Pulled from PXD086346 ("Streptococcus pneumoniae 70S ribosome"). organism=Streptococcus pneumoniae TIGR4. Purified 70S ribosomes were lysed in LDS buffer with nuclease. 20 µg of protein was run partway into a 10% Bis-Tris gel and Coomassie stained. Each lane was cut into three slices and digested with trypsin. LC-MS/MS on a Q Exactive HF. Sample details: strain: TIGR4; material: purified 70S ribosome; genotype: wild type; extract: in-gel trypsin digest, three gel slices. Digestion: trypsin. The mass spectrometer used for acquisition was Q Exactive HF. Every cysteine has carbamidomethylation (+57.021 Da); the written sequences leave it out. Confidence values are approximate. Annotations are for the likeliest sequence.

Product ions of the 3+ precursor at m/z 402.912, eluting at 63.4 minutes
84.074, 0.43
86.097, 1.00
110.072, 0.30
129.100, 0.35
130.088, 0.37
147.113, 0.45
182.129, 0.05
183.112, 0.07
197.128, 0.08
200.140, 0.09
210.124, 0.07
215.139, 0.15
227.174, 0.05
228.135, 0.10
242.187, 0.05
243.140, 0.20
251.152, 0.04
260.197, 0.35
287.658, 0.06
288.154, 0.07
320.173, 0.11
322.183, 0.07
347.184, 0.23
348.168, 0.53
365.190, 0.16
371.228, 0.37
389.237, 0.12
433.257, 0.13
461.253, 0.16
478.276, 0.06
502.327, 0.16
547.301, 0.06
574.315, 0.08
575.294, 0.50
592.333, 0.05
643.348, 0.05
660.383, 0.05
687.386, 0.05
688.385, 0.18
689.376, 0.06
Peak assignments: 147.113 [y1 +K] | 260.197 [y2 +I] | 389.237 [y3 +E] | 502.327 [y4 +I] | 228.135 [b2 +QV] | 365.190 [b3 +H] | 478.276 [b4 +I] | 130.088 [y1-NH3] | 242.187 [y2-H2O] | 371.228 [y3-H2O] | 210.124 [b2-H2O] | 347.184 [b3-H2O] | 348.168 [b3-NH3] | 461.253 [b4-NH3] | 574.315 [b5-H2O] | 575.294 [b5-NH3] | 287.658 [b5-H2O²⁺] | 288.154 [b5-NH3²⁺] | 687.386 [b6-H2O] | 688.385 [b6-NH3] | 200.140 [a2] | 227.174 [internal-II] | 251.152 [internal-HI] | 86.097 [L/I immonium] | 110.072 [H immonium]
ID: QVHINIIEIK, confident
Molecular formula: C55H95N15O15
Calculated mass: 1205.7132 Da
Matched intensity: 75%
Cleavages seen: 7 of 9
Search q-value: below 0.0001
From protein: Small ribosomal subunit protein uS3 (rpsC, P0A4C3)
Residues: 97-106
Residues whose order the peaks leave open: Q1-V2, N5-I6